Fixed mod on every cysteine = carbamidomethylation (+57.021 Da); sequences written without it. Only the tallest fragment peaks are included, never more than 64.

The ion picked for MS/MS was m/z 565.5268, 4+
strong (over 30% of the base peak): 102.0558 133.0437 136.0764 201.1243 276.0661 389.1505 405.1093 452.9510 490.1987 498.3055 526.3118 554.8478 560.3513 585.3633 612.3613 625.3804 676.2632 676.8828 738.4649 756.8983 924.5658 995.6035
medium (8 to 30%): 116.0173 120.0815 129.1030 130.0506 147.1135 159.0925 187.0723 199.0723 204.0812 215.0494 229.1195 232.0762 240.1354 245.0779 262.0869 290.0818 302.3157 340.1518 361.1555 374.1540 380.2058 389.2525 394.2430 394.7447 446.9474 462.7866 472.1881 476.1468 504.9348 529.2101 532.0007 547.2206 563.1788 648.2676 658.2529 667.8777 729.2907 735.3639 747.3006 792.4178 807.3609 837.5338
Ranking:
* CDITGEACEDIASVLVHNKK | very high
Molecular formula: C93H155N27O34S2
Calculated monoisotopic mass: 2258.0671 Da
Share of listed intensity explained: 77%
Cleavages seen: 17 of 19
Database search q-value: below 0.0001
Protein match: NACHT, LRR and PYD domains-containing protein 9 (NLRP9, Q288C4)
Location: 729-748
Taxon: Bos taurus
Observed mass: 2258.078 Da
Interpreted peaks: 147.1135 (y1), 389.2525 (y3), 526.3118 (y4), 625.3804 (y5), 738.4649 (y6), 837.5338 (y7), 924.5658 (y8), 462.7866 (y8++), 995.6035 (y9), 498.3055 (y9++), 554.8478 (y10++), 612.3613 (y11++), 676.8828 (y12++), 756.8983 (y13++), 504.9348 (y13+++), 792.4178 (y14++), 276.0661 (b2), 389.1505 (b3), 490.1987 (b4), 547.2206 (b5), 676.2632 (b6), 747.3006 (b7), 129.1030 (y1-H2O), 667.8777 (y12-H2O++), 472.1881 (b4-H2O), 529.2101 (b5-H2O), 658.2529 (b6-H2O), 729.2907 (b7-H2O), 133.0437 (a1), 361.1555 (a3), 648.2676 (a6), 187.0723 (internal GE), 201.1243 (internal DI-CO), 204.0812 (internal AC-CO), 229.1195 (internal DI), 232.0762 (internal AC), 245.0779 (internal ED), 262.0869 (internal CE-CO), 290.0818 (internal CE), 380.2058 (internal HNK), 405.1093 (internal CED), 476.1468 (internal ACED), 102.0558 (immonium E)

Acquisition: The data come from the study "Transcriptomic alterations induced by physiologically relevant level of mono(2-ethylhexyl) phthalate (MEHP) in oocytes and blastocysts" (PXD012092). The sample under study is from Bos taurus. Recorded for this sample: material: in vitro matured oocytes (pool of 200). The protease here was trypsin. Spectra were acquired on Q Exactive.